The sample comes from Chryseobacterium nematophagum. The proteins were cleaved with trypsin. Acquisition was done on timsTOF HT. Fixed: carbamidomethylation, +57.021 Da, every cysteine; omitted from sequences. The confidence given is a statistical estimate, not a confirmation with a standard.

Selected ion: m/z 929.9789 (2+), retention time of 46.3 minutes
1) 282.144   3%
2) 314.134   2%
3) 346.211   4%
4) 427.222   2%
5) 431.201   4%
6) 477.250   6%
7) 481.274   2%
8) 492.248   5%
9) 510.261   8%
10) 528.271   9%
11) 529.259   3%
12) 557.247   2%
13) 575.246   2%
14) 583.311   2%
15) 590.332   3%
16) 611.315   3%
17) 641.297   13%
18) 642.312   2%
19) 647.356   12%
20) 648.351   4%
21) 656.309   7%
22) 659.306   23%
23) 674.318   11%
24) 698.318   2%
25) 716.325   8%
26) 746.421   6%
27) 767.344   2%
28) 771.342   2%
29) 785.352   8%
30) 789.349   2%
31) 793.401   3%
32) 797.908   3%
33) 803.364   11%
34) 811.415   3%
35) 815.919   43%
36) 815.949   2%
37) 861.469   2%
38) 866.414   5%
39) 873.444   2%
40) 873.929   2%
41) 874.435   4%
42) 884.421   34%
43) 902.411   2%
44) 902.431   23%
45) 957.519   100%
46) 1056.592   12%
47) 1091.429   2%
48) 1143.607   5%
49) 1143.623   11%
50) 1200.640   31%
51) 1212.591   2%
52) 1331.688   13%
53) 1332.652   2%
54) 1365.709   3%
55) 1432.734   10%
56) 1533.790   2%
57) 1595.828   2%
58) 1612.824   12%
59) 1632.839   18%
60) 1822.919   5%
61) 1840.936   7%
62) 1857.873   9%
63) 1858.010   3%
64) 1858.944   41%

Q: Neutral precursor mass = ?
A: 1857.943 Da, which is the difference m/z − 1.00728 multiplied by 2.

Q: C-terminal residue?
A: Lysine [K].

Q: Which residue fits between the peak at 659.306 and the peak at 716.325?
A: Gap of 57.019 observed, consistent with residue mass 57.021 for glycine (G).

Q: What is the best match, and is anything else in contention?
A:
  LDPTTMGSVPNVGLMAQK (very strong)

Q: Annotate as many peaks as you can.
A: 314.134 [internal DPT], 346.211 [y3], 427.222 [b4], 477.250 [y4], 481.274 [internal PNVGL], 510.261 [b5-18], 528.271 [b5], 590.332 [y5], 641.297 [b6-18], 647.356 [y6], 659.306 [b6], 698.318 [b7-18], 716.325 [b7], 746.421 [y7], 785.352 [b8-18], 803.364 [b8], 815.919 [y16^2+], 873.444 [y17^2+], 874.435 [a9], 884.421 [b9-18], 902.431 [b9], 957.519 [y9], 1056.592 [y10], 1143.623 [y11], 1200.640 [y12], 1212.591 [b12], 1331.688 [y13], 1432.734 [y14], 1533.790 [y15], 1612.824 [y16-18], 1858.944 [p]

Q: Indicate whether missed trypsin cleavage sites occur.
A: Zero missed sites.

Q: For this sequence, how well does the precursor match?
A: The calculated m/z comes out at 929.9737, for an error of +5.6 ppm.

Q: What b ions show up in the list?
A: b4, b5, b6, b7, b8, b9 and b12.